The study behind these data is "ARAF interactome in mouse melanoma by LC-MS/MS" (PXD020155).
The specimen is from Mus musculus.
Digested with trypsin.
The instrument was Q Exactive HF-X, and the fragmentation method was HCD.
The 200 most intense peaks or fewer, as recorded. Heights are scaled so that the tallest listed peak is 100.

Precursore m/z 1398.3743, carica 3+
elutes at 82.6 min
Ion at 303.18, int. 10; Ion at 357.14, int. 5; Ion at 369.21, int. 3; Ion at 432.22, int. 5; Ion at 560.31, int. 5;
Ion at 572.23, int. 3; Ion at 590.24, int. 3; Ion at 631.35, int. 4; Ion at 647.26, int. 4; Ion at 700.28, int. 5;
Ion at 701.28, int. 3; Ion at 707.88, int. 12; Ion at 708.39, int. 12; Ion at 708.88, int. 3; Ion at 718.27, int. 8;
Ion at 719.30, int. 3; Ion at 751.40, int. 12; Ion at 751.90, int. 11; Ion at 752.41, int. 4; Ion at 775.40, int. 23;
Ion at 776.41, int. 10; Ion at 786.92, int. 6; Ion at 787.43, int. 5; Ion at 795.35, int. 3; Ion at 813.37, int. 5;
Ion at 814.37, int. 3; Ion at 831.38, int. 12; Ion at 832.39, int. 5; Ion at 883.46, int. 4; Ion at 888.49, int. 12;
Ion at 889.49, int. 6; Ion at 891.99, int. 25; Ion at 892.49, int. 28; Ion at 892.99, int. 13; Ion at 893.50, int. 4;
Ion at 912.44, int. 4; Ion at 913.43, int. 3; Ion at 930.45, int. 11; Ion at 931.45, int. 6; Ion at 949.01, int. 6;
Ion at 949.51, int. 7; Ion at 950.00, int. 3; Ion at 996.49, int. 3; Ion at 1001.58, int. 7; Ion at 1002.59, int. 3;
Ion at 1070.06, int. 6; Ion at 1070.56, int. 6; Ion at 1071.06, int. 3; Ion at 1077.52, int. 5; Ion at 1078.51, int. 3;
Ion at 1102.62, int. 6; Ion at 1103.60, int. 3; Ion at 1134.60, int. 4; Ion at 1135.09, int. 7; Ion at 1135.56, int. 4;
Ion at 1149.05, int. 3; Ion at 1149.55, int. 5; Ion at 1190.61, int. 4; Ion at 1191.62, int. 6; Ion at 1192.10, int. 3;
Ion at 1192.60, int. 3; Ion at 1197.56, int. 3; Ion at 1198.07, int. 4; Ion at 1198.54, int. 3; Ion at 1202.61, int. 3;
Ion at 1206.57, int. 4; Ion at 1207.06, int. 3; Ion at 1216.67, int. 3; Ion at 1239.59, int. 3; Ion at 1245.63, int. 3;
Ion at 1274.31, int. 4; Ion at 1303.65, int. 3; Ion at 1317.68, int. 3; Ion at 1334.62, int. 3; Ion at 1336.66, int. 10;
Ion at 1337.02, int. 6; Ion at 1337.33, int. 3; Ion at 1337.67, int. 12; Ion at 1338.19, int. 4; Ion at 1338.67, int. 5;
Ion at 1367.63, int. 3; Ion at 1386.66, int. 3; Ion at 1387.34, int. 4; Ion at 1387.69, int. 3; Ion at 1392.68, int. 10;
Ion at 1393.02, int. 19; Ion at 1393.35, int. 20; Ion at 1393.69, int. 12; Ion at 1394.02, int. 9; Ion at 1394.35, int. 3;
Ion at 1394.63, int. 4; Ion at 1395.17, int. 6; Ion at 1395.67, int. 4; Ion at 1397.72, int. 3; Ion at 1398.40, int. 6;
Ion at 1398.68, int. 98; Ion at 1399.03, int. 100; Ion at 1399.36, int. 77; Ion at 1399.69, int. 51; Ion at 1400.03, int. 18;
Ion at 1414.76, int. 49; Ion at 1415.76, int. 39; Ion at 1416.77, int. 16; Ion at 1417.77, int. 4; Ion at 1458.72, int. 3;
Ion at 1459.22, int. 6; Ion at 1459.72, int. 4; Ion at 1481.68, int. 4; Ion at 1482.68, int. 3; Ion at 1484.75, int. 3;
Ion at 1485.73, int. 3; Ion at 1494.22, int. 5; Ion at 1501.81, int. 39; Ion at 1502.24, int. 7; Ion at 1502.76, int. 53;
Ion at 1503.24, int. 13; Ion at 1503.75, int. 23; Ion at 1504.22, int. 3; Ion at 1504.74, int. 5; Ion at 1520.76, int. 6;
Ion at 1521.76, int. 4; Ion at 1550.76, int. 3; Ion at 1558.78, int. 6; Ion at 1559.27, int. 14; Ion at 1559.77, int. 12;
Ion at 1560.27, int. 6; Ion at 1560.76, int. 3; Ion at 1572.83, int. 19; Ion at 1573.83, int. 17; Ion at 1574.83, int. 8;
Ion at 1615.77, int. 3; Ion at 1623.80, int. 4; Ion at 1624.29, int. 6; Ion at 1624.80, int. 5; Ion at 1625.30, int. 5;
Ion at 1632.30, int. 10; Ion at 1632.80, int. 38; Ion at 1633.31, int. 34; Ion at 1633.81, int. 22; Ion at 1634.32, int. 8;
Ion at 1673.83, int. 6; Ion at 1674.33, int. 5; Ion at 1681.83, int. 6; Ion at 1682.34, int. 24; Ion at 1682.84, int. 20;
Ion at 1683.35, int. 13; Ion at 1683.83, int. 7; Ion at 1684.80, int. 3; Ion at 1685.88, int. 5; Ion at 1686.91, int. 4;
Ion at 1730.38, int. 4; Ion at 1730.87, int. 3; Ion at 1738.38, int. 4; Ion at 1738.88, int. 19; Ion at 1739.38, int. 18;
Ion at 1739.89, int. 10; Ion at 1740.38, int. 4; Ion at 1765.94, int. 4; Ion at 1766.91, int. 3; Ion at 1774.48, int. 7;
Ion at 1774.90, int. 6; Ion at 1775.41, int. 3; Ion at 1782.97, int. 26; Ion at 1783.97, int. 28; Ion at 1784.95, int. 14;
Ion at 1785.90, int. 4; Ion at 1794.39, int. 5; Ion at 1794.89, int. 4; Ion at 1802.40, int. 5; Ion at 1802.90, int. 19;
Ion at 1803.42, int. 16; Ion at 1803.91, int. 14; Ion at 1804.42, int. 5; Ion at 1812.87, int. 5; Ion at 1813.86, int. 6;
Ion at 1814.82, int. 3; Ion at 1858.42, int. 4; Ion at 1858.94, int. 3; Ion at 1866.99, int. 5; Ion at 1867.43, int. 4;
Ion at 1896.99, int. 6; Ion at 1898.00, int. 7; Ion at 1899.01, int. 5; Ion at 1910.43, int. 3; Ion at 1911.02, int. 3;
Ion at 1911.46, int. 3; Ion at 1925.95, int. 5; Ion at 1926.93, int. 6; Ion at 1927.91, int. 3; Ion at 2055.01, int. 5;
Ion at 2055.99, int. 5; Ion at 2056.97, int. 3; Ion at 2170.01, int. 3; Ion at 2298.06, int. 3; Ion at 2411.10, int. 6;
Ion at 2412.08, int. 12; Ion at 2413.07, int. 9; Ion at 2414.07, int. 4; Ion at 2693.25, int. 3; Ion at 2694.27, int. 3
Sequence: ADTSSQGALVFLSKDYEIENQNPLASPTNTLLGSAKEQR 0.99
PTMs: none | Chemical formula: C180H290N50O65 | Error: +2.1 ppm | Share of listed intensity explained: 57% | Bonds covered: 27 of 38 | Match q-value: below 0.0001 | Protein: FMR1-interacting protein NUFIP2 (Nufip2, Q5F2E7) | Protein positions: 601-639 | Taxon: Mus musculus | Order not shown by the fragments: A1-Q6, A8-L9, K14-D15, Y16-E17, N20-Q21, P27-T28, Q38-R39
Labelled peaks: 303.18 y(2)+, 357.14 b(4)-H2O+, 369.21 internal PLAS, 432.22 y(3)+, 560.31 y(4)+, 572.23 b(6)-H2O+, 590.24 b(6)+, 631.35 y(5)+, 647.26 b(7)+, 700.28 b(8)-H2O+, 701.28 b(8)-H2O+ M+1, 707.88 y(13)++, 708.39 y(13)++ M+1, 751.40 y(14)++, 751.90 y(14)++ M+1, 752.41 y(14)++ M+2, 775.40 y(7)+, 776.41 y(7)+ M+1, 786.92 y(15)++, 813.37 b(9)-H2O+, 814.37 b(9)-H2O+ M+1, 831.38 b(9)+, 832.39 b(9)+ M+1, 883.46 y(17)-NH3++, 888.49 y(8)+, 889.49 y(8)+ M+1, 891.99 y(17)++, 892.49 y(17)++ M+1, 892.99 y(17)++ M+2, 893.50 y(17)++ M+3, 912.44 b(10)-H2O+, 913.43 b(10)-NH3+, 930.45 b(10)+, 931.45 b(10)+ M+1, 949.01 y(18)++, 949.51 y(18)++ M+1, 1001.58 y(9)+, 1070.06 y(20)++, 1070.56 y(20)++ M+1, 1077.52 b(11)+, 1102.62 y(10)+, 1134.60 y(21)++, 1149.05 b(21)++, 1149.55 b(21)++ M+1, 1190.61 b(12)+, 1197.56 b(22)-NH3++, 1198.07 b(22)-NH3++ M+1, 1216.67 y(11)+, 1337.67 b(25)-H2O++, 1392.68 precursor-NH3+++, 1393.02 precursor-NH3+++ M+1, 1393.35 precursor-NH3+++ M+2, 1393.69 precursor-NH3+++ M+3, 1414.76 y(13)+, 1415.76 y(13)+ M+1, 1416.77 y(13)+ M+2, 1417.77 y(13)+ M+3, 1458.72 y(26)++, 1459.22 y(26)++ M+1, 1459.72 y(26)++ M+2, 1484.75 y(14)-NH3+, 1501.81 y(14)+, 1502.24 y(27)++, 1502.76 b(15)-H2O+, 1503.75 b(15)-H2O+ M+1, 1520.76 b(15)+, 1521.76 b(15)+ M+1, 1558.78 y(28)++, 1559.27 y(28)++ M+1, 1559.77 y(28)++ M+2, 1560.27 y(28)++ M+3, 1572.83 y(15)+, 1573.83 y(15)+ M+1, 1574.83 y(15)+ M+2, 1623.80 y(29)-NH3++, 1624.29 y(29)-NH3++ M+1, 1624.80 y(29)-NH3++ M+2, 1625.30 y(29)-NH3++ M+3, 1632.30 y(29)++, 1632.80 y(29)++ M+1, 1633.31 y(29)++ M+2, 1633.81 y(29)++ M+3, 1681.83 y(30)++, 1685.88 y(16)+, 1738.38 b(33)++, 1765.94 y(17)-NH3+, 1782.97 y(17)+, 1783.97 y(17)+ M+1, 1802.40 y(33)++, 1802.90 y(33)++ M+1, 1803.42 y(33)++ M+2, 1803.91 y(33)++ M+3, 1812.87 b(17)+, 1813.86 b(17)+ M+1, 1896.99 y(18)+, 1898.00 y(18)+ M+1, 1899.01 y(18)+ M+2, 1925.95 b(18)+, 2055.01 b(19)+, 2411.10 b(22)+, 2412.08 b(22)+ M+1, 2413.07 b(22)+ M+2, 2414.07 b(22)+ M+3